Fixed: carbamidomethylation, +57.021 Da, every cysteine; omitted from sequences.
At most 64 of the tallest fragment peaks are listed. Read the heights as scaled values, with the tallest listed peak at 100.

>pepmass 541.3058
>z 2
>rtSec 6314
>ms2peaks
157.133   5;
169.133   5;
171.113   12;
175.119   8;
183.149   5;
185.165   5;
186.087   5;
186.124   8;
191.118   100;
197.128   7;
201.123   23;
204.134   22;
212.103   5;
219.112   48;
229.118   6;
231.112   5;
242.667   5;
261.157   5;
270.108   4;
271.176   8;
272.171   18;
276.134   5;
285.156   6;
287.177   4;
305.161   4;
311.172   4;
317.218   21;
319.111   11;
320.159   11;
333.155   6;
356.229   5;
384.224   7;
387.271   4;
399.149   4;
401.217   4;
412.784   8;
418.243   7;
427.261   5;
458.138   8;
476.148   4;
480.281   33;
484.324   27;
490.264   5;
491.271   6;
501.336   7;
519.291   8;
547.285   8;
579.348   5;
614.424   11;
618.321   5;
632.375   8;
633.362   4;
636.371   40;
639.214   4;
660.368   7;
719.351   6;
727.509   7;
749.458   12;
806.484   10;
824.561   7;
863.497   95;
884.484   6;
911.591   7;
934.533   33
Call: FAGGLGVYLGK (0.99)
Modified residues: none
Formula: C52H80N12O13
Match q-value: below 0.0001
Order taken from the database: G10-K11
Assignments:
171.113: GL internal
186.087: AGG internal
186.124: y2-H2O
191.118: a2
204.134: y2
219.112: b2
276.134: b3
285.156: GGLG internal
305.161: a4
317.218: y3
320.159: GVY internal
333.155: b4
480.281: y4
579.348: y5
636.371: y6
749.458: y7
806.484: y8
863.497: y9
934.533: y10

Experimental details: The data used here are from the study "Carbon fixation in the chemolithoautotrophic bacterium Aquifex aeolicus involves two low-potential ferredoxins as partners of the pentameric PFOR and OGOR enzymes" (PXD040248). This sample is of Aquifex aeolicus origin. Sample details: strain: VF5; material: cells; medium: SME mineral medium with H2/CO2 and thiosulfate; time: late exponential phase; extract: soluble fraction. Protease used: trypsin. Precursors were fragmented using HCD; instrument: Q Exactive.